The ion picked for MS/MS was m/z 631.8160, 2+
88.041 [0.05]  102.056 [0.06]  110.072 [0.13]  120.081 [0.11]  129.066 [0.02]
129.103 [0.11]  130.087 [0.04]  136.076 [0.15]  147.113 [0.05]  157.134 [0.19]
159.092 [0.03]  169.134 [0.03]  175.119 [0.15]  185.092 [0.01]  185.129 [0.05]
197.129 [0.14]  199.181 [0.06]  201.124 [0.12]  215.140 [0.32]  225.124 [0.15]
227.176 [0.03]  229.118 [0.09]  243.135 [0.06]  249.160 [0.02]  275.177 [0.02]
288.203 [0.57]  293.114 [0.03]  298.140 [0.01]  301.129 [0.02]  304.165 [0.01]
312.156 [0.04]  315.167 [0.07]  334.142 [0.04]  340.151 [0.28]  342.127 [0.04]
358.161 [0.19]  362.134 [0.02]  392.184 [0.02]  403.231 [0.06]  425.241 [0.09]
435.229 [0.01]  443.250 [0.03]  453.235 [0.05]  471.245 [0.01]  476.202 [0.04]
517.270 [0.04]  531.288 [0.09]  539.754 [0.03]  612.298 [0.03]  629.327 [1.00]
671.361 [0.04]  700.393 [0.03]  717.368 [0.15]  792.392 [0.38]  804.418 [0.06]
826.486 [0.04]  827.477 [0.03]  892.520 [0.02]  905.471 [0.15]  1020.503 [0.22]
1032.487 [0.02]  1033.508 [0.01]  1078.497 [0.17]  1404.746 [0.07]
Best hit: ELDLYPEDLR - 0.99
Mass error: -1.3 ppm
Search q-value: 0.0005
From protein: Glutathione S-transferase omega-like 2 (SMACR_01776, A0A8S9A670)
Protein positions: 250-259
Species: Sordaria macrospora
Order not fixed by the main ion series: E1-L2, P6-E7
Annotation: 88.041 = imm(D), 102.056 = a1, 136.076 = imm(Y), 175.119 = y1, 201.124 = internal LD-CO, 215.140 = a2, 225.124 = b2-H2O, 229.118 = internal LD, 243.135 = b2, 288.203 = y2, 315.167 = y5^2+, 340.151 = b3-H2O, 342.127 = internal PED, 358.161 = b3, 392.184 = internal DLY, 403.231 = y3, 443.250 = a4, 471.245 = b4, 612.298 = y5-NH3, 629.327 = y5, 792.392 = y6, 905.471 = y7, 1020.503 = y8

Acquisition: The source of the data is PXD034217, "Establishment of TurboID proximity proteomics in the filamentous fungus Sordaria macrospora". The biological source of the sample is Sordaria macrospora. Sample conditions: material: mycelium; medium: Sordaria Westergaard's medium with 50 nM biotin and 40 mg/L arginine; time: 4 days growth; treatment: biotin boost 10 µM, 30 min; extract: biotin affinity purification (Strep-Tactin). Proteins were subjected to digestion with trypsin. Spectrometer: Q Exactive HF. Where isotope peaks gave a fragment's charge, it was converted to its singly charged m/z.